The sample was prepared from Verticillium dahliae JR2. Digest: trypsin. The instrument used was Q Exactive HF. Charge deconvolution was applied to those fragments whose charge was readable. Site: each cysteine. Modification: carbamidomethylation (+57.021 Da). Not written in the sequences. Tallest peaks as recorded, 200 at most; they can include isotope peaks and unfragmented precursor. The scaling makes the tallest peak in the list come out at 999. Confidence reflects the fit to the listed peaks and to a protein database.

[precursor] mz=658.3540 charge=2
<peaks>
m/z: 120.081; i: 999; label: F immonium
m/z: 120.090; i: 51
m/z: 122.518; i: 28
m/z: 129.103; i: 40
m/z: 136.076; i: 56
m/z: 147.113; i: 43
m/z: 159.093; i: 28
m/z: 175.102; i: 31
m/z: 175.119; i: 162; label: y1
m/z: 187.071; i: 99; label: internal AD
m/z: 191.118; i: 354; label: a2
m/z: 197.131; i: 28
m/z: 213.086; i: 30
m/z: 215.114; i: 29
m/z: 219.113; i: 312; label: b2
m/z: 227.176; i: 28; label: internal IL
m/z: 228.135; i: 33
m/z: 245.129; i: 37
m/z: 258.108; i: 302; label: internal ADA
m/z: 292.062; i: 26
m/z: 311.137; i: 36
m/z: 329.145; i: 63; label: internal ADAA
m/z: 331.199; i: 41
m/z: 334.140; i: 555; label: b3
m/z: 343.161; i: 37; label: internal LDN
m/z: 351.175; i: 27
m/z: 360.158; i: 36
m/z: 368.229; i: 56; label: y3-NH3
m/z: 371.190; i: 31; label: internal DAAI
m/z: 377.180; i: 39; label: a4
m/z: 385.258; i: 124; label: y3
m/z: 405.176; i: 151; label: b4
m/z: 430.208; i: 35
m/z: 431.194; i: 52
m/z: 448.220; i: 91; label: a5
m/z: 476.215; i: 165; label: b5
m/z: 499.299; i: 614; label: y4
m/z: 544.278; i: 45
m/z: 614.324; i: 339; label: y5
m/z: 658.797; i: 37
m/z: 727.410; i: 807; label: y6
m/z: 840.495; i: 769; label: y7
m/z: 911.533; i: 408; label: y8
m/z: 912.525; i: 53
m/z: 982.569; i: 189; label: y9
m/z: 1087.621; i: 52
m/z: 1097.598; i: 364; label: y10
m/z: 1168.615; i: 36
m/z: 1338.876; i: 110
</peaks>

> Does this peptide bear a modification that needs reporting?
Negative.

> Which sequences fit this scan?
FADAAILDNPLR
Posterior probability: 99%

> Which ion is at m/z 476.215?
m/z 476.215 is b5: the first 5 residues (FADAA), charge 1+.

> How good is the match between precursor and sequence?
m/z calculated: 658.3539. Resulting error: +0.2 ppm.

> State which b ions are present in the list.
b2, b3, b4 and b5.